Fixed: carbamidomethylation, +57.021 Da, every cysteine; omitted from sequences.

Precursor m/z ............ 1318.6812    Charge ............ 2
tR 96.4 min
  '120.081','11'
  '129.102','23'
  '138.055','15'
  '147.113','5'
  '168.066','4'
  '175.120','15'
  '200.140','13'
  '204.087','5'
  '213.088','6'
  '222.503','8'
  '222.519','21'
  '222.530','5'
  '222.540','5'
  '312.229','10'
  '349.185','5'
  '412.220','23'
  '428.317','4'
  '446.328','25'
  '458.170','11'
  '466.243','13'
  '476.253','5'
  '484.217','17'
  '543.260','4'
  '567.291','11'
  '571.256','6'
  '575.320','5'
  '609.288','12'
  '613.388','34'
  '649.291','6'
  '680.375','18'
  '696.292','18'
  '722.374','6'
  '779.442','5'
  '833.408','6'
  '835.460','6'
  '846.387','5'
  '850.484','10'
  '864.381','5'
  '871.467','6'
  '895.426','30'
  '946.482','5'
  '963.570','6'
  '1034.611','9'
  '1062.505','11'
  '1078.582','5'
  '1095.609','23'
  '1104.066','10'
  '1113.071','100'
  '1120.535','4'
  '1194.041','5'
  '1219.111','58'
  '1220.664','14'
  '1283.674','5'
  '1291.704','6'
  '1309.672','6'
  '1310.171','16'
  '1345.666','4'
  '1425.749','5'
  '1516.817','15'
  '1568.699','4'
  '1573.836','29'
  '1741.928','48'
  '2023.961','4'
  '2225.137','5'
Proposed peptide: AKPDPGSGGQPAGPGAAGEALAVLTSFGR
Reliability: 99%
Alternatives: none in contention
Modifications: none
Formula: C114H182N34O38
Theoretical neutral mass: 2635.3354 Da
Precursor mass error: +4.7 ppm
Matched intensity: 60%
Protein match: Extended synaptotagmin-1 (ESYT1, Q9BSJ8)
Location: 32-60
Protein's organism: Homo sapiens
Precursor neutral mass: 2635.348 Da
Peak labels:
  '120.081','11' <immonium F>
  '129.102','23' <none>
  '138.055','15' <none>
  '147.113','5' <none>
  '168.066','4' <none>
  '175.120','15' <y1>
  '200.140','13' <b2>
  '204.087','5' <none>
  '213.088','6' <int PD>
  '222.503','8' <none>
  '222.519','21' <none>
  '222.530','5' <none>
  '222.540','5' <none>
  '312.229','10' <none>
  '349.185','5' <none>
  '412.220','23' <b4>
  '428.317','4' <none>
  '446.328','25' <none>
  '458.170','11' <none>
  '466.243','13' <y4>
  '476.253','5' <none>
  '484.217','17' <int PGSGGQ>
  '543.260','4' <none>
  '567.291','11' <y5>
  '571.256','6' <none>
  '575.320','5' <none>
  '609.288','12' <none>
  '613.388','34' <none>
  '649.291','6' <none>
  '680.375','18' <y6>
  '696.292','18' <none>
  '722.374','6' <none>
  '779.442','5' <y7>
  '833.408','6' <none>
  '835.460','6' <none>
  '846.387','5' <none>
  '850.484','10' <y8>
  '864.381','5' <none>
  '871.467','6' <y19 2+>
  '895.426','30' <b10>
  '946.482','5' <none>
  '963.570','6' <y9>
  '1034.611','9' <y10>
  '1062.505','11' <none>
  '1078.582','5' <none>
  '1095.609','23' <none>
  '1104.066','10' <y25-H2O 2+>
  '1113.071','100' <y25 2+>
  '1120.535','4' <b13>
  '1194.041','5' <none>
  '1219.111','58' <y27 2+>
  '1220.664','14' <y12>
  '1283.674','5' <none>
  '1291.704','6' <y13>
  '1309.672','6' <precursor-H2O 2+>
  '1310.171','16' <precursor-NH3 2+>
  '1345.666','4' <none>
  '1425.749','5' <none>
  '1516.817','15' <y16>
  '1568.699','4' <none>
  '1573.836','29' <y17>
  '1741.928','48' <y19>
  '2023.961','4' <none>
  '2225.137','5' <y25>

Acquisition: The biological material was derived from Homo sapiens. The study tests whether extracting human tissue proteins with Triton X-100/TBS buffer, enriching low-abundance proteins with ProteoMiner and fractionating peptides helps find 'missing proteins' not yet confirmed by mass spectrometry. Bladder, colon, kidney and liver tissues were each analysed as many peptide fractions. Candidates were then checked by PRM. Sample conditions: material: kidney tissue; method: LC-MS/MS, Q Exactive HF. These are HCD spectra.